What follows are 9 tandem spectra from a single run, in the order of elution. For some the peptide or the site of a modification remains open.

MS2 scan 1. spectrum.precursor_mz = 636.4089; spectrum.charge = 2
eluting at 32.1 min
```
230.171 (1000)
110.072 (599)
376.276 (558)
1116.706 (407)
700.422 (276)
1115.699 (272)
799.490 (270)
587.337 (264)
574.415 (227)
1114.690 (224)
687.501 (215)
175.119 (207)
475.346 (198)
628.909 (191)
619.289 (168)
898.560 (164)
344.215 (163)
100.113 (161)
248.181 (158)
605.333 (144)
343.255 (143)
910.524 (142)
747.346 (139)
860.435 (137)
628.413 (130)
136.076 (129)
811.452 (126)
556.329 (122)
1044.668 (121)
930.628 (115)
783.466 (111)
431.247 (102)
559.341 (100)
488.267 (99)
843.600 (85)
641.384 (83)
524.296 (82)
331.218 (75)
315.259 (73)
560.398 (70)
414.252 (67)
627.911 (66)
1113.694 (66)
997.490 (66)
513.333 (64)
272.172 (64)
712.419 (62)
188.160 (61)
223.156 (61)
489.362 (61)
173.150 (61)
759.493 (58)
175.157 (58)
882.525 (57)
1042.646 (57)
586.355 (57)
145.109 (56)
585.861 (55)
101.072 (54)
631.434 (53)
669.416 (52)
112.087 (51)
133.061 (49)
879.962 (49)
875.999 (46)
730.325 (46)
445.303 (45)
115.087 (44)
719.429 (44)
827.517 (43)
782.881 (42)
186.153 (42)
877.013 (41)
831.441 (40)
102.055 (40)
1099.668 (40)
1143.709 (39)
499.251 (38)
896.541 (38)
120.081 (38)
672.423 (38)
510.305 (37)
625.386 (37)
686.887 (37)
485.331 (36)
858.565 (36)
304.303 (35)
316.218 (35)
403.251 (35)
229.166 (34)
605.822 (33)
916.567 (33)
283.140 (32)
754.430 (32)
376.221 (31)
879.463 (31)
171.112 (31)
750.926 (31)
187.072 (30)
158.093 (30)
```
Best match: (+229.16)-PSVQAALK(+229.16), 75%
Peak identities:
  376.276 y1
  489.362 y2
  560.398 y3
  631.434 y4
  316.218 y4^2
  759.493 y5
  858.565 y6
  414.252 b2
  513.333 b3
  641.384 b4
  712.419 b5
  783.466 b6
  896.541 b7
  485.331 a3
  101.072 imm Q
  230.171 whole tag

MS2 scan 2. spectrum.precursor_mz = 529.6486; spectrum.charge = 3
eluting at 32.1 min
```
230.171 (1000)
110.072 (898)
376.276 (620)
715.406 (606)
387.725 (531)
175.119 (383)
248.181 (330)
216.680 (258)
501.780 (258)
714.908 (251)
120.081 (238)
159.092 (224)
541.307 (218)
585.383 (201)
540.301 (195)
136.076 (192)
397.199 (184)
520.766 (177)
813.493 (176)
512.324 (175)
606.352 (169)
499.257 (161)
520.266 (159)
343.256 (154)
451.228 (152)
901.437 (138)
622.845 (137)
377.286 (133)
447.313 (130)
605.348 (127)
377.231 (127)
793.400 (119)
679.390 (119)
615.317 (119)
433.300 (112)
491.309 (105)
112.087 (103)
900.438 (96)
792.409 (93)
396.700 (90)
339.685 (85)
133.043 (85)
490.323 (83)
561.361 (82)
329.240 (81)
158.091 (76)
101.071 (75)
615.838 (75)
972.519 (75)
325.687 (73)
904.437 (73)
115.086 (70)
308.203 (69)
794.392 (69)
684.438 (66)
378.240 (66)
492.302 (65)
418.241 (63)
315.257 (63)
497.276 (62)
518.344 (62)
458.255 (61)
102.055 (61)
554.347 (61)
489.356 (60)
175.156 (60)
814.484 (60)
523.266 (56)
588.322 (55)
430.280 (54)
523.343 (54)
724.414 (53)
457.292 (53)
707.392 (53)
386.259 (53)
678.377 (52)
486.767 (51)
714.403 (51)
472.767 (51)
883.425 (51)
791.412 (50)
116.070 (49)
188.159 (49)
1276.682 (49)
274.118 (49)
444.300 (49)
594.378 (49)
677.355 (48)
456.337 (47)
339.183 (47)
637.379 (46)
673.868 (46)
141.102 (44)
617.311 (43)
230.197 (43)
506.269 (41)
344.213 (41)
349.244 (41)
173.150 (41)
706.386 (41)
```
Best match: no reliable match

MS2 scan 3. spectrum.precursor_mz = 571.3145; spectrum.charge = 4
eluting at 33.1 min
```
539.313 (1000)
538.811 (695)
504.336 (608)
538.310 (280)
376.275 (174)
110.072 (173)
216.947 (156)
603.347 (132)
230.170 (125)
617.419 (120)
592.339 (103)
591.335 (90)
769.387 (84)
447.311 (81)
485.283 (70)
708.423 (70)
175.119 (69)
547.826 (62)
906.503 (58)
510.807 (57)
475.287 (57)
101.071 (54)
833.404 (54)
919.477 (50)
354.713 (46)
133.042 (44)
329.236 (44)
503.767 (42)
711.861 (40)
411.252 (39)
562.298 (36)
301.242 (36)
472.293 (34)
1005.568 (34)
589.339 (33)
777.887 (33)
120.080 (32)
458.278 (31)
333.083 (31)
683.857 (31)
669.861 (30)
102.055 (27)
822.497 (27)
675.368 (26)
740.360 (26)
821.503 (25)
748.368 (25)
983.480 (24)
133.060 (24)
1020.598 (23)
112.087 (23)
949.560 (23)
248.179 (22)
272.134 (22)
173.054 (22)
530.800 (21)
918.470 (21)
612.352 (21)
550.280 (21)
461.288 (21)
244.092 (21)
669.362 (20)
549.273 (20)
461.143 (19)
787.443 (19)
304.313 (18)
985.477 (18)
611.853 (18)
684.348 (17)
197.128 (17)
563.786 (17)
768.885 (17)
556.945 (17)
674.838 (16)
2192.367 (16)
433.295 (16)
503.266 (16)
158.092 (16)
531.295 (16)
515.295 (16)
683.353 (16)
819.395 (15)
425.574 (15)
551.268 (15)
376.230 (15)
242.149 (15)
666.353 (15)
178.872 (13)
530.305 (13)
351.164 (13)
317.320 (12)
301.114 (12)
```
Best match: (+229.16)-EIVHIQAGQC(+57.02)GN(+0.98)QIGAK(+229.16), 45%; or (+229.16)-EIVHLQAGQC(+57.02)GN(+0.98)QIGAK(+229.16), 45%; or (+229.16)-EIVHIQAGQC(+57.02)GNQ(+0.98)IGAK(+229.16), 10%
Peak identities, assuming the first:
  376.275 y1
  447.311 y2
  504.336 y3
  617.419 y4
  472.293 b2
  708.423 b4
  354.713 b4^2
  821.503 b5
  411.252 b5^2
  949.560 b6
  475.287 b6^2
  1020.598 b7
  510.807 b7^2
  539.313 b8^2
  603.347 b9^2
  683.353 b10^2
  711.861 b11^2
  769.387 b12^2
  833.404 b13^2
  918.470 b15^2
  530.305 b8-H2O^2
  530.800 b8-NH3^2
  674.838 b10-NH3^2
  173.054 int. GN(+0.98)
  242.149 int. IQ
  244.092 int. N(+0.98)Q
  301.114 int. GN(+0.98)Q
  333.083 int. C(+57.02)GN(+0.98)
  461.143 int. QC(+57.02)GN(+0.98)
  101.071 imm Q
  102.055 imm E
  110.072 imm H
  133.042 imm C(cam)
  230.170 whole tag

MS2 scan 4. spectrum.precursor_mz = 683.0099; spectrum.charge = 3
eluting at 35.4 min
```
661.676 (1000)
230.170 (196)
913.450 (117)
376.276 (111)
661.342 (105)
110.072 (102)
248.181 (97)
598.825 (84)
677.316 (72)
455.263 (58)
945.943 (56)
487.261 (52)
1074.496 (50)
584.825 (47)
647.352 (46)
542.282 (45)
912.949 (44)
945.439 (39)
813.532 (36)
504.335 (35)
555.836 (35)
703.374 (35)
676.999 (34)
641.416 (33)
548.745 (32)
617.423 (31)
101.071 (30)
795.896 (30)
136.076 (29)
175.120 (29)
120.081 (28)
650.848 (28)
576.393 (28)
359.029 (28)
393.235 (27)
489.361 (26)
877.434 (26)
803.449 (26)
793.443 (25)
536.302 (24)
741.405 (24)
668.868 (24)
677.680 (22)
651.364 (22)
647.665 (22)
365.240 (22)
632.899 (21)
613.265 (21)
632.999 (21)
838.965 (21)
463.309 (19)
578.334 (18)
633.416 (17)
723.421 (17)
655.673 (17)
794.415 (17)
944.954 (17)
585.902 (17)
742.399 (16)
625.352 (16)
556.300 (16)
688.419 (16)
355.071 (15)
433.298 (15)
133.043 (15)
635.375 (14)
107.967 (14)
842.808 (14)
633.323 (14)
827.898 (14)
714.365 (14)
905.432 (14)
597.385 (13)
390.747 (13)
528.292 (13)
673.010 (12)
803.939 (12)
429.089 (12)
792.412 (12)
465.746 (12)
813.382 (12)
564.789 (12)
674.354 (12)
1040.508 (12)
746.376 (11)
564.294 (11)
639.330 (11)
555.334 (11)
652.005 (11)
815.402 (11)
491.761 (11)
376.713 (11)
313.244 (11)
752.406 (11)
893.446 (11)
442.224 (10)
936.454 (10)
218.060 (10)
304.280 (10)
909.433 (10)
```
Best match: (+229.16)-YYTSASGDEM(+15.99)VSLK(+229.16) with a sodium ion in place of a proton (+21.982 Da) (unlocalised), 40%
Peak identities:
  376.276 y1
  489.361 y2
  576.393 y3
  487.261 y6^2
  746.376 y12^2
  827.898 y13^2
  393.235 b1
  556.300 b2
  815.402 b5
  1074.496 b8
  455.263 y6-CH4SO^2
  564.294 y8-H2O^2
  714.365 y12-CH4SO^2
  795.896 y13-CH4SO^2
  639.330 b3-H2O
  365.240 a1
  661.676 prec-CH4SO^3
  676.999 prec-H2O^3
  136.076 imm Y
  230.170 whole tag

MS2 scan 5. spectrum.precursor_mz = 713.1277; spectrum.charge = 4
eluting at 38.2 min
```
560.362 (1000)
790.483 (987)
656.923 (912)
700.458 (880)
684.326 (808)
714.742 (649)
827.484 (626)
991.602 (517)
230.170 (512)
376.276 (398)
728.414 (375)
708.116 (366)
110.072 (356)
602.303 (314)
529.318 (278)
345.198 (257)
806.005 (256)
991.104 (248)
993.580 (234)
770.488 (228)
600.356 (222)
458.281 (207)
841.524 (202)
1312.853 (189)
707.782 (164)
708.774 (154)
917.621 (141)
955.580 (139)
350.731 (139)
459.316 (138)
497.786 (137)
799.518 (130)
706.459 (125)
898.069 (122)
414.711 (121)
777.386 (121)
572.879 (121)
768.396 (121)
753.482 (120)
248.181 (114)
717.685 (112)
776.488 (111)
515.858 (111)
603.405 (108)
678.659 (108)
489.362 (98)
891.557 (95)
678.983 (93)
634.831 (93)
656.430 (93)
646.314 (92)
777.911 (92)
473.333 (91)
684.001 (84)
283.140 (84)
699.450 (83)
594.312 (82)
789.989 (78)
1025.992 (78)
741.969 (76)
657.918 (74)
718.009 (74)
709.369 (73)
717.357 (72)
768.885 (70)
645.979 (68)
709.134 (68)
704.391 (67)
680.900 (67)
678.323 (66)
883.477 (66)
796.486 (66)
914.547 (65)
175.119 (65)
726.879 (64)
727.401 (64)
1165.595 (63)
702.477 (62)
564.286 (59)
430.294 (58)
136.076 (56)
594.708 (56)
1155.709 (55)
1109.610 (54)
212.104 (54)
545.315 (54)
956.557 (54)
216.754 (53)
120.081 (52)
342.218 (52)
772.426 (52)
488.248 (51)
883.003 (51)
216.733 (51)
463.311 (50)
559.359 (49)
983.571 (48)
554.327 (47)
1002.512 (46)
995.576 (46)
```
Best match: (+229.16)-K(+229.16)YEDIC(+57.02)PSTHN(+0.98)MDVPNIK(+229.16), 70%
Peak identities:
  376.276 y1
  489.362 y2
  603.405 y3
  700.458 y4
  350.731 y4^2
  799.518 y5
  914.547 y6
  497.786 b4^2
  554.327 b5^2
  602.303 b11^3
  645.979 b12^3
  1025.992 b13^2
  684.326 b13^3
  717.357 b14^3
  342.218 y4-NH3^2
  545.315 b5-H2O^2
  768.396 b9-NH3^2
  110.072 imm H
  136.076 imm Y
  230.170 whole tag
  646.314 b12^3+i
  717.685 b14^3+i

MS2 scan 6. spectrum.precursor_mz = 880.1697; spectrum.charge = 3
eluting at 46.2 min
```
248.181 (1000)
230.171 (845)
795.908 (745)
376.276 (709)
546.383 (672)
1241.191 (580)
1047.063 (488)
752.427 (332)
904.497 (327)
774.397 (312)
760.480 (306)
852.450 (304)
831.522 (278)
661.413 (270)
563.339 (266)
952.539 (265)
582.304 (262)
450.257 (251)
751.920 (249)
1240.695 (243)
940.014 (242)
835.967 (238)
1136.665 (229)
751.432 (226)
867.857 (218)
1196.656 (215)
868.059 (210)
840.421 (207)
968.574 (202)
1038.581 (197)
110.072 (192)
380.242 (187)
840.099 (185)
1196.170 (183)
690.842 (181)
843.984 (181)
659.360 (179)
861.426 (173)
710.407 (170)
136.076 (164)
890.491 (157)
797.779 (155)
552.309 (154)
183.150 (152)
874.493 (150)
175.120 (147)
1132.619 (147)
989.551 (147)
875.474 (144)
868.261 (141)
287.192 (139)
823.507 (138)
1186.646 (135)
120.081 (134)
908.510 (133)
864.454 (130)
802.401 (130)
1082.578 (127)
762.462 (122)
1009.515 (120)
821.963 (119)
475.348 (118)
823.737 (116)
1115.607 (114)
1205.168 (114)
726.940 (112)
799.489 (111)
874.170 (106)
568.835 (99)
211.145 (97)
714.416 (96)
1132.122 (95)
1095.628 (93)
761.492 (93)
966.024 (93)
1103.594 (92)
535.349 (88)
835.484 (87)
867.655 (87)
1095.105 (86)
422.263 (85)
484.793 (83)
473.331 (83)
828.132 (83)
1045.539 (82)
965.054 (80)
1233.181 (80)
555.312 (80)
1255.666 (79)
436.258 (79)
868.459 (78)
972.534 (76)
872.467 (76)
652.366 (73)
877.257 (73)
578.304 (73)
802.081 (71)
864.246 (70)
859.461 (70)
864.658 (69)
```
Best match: TK(+229.16)GYIFLEYASPAHAVDAVK(+229.16), 75%
Peak identities:
  376.276 y1
  475.348 y2
  546.383 y3
  661.413 y4
  760.480 y5
  831.522 y6
  968.574 y7
  484.793 y7^2
  1136.665 y9
  568.835 y9^2
  751.920 b11^2
  835.967 b13^2
  904.497 b14^2
  940.014 b15^2
  989.551 b16^2
  1047.063 b17^2
  1082.578 b18^2
  1132.122 b19^2
  874.170 prec-H2O^3
  874.493 prec-NH3^3
  110.072 imm H
  120.081 imm F
  136.076 imm Y
  230.171 whole tag
  752.427 b11^2+i
  1132.619 b19^2+i

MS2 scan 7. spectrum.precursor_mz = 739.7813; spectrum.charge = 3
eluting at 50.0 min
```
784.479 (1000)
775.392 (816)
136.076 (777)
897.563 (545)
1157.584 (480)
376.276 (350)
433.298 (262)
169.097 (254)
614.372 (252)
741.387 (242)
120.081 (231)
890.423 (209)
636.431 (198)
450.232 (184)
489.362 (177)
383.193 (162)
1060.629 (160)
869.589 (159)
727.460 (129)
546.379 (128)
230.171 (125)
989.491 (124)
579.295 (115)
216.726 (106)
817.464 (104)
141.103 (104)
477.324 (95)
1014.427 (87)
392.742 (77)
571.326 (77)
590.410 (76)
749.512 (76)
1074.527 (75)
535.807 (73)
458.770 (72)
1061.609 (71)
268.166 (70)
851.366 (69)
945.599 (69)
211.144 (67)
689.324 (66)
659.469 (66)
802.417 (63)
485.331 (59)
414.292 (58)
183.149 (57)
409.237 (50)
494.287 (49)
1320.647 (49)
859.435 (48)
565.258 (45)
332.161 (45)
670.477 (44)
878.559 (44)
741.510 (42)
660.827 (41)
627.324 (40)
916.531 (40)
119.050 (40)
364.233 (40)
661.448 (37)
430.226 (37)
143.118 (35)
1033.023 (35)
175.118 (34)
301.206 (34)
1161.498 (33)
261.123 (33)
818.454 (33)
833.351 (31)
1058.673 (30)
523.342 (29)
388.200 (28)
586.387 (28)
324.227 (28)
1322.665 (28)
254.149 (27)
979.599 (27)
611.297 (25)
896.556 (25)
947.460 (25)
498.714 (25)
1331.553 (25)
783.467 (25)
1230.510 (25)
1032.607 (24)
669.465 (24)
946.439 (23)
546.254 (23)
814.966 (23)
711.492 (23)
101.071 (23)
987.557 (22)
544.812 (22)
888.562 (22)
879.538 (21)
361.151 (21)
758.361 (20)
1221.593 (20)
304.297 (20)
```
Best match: (+229.16)-VSATTGAVATALGLNALTK(+229.16), 90%
Peak identities:
  376.276 y1
  477.324 y2
  590.410 y3
  661.448 y4
  888.562 y6
  945.599 y7
  1058.673 y8
  817.464 b7
  916.531 b8
  987.557 b9
  727.460 y13-H2O^2
  230.171 whole tag

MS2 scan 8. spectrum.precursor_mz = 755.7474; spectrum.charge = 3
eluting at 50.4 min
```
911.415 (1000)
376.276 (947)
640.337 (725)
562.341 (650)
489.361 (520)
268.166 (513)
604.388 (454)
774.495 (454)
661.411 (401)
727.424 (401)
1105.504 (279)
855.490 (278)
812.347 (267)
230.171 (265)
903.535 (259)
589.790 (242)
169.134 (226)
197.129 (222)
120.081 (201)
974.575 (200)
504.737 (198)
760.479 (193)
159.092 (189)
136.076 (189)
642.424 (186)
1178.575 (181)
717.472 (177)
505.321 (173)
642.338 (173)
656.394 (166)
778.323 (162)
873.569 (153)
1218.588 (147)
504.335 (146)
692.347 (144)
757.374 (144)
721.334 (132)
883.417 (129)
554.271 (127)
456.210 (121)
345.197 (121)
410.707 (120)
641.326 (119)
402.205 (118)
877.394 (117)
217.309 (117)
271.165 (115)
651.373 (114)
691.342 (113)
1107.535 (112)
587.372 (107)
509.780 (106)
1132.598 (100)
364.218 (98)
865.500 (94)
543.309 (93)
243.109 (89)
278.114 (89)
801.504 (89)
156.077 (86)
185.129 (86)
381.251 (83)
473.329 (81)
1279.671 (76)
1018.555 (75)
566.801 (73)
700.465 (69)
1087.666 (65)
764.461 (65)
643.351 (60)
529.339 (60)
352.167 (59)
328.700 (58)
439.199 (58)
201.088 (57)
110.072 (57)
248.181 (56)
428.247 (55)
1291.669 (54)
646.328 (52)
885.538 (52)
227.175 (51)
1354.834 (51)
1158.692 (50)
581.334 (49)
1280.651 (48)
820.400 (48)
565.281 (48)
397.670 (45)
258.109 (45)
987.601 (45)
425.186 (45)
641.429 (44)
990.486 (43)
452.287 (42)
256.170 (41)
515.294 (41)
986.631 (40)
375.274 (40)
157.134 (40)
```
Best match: (+229.16)-N(+0.98)GYSC(+57.02)VPVALAEGLDIK(+229.16), 99%
Peak identities:
  376.276 y1
  489.361 y2
  604.388 y3
  717.472 y4
  774.495 y5
  903.535 y6
  974.575 y7
  1087.666 y8
  1158.692 y9
  345.197 b1
  565.281 b3
  812.347 b5
  911.415 b6
  1107.535 b8
  1178.575 b9
  1291.669 b10
  883.417 a6
  258.109 int. AEG
  268.166 int. PVA
  381.251 int. PVAL
  452.287 int. PVALA
  581.334 int. PVALAE
  136.076 imm Y
  230.171 whole tag

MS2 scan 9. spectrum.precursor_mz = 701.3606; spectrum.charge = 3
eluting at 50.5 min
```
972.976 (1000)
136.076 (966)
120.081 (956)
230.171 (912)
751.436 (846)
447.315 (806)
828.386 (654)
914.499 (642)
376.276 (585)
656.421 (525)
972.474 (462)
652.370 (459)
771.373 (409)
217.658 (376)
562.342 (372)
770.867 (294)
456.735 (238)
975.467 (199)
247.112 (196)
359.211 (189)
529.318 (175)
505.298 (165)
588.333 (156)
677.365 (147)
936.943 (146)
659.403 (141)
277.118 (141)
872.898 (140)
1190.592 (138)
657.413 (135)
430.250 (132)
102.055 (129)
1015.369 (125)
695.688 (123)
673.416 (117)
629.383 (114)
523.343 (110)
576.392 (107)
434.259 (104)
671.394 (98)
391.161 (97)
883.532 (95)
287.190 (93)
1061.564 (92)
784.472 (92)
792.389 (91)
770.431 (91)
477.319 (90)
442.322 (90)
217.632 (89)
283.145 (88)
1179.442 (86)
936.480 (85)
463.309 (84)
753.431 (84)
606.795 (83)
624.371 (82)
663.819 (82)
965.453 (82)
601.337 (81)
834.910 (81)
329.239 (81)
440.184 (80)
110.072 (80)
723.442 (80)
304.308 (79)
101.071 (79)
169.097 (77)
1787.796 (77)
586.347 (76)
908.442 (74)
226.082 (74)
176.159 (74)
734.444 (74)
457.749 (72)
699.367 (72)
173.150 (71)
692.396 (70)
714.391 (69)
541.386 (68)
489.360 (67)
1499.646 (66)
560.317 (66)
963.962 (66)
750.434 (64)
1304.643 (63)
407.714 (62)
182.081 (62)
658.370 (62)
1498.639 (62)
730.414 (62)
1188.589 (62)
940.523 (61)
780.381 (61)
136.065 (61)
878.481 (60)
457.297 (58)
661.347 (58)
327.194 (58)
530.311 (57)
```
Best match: (+229.16)-GFAFVYFENVDDAK(+229.16) plus a sodium ion in place of a proton (+21.982 Da), site not determined, 90%
Peak identities:
  376.276 y1
  447.315 y2
  562.342 y3
  456.735 y6^2
  1188.589 y8
  834.910 y12^2
  908.442 y13^2
  287.190 b1
  434.259 b2
  505.298 b3
  652.370 b4
  751.436 b5
  914.499 b6
  1061.564 b7
  1190.592 b8
  1304.643 b9
  624.371 a4
  723.442 a5
  695.688 prec-NH3^3
  391.161 int. FEN
  440.184 int. YFE
  102.055 imm E
  120.081 imm F
  136.076 imm Y
  230.171 whole tag

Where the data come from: Organism of origin: Rattus norvegicus. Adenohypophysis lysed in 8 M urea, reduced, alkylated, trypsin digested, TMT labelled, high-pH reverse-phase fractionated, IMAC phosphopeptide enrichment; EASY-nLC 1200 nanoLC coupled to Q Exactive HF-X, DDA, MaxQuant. The sample: material: adenohypophysis; multiplexed conditions: negative control and GnRH (gonadorelin) treated. The enzyme used for digestion was trypsin. The spectra were recorded with HCD fragmentation.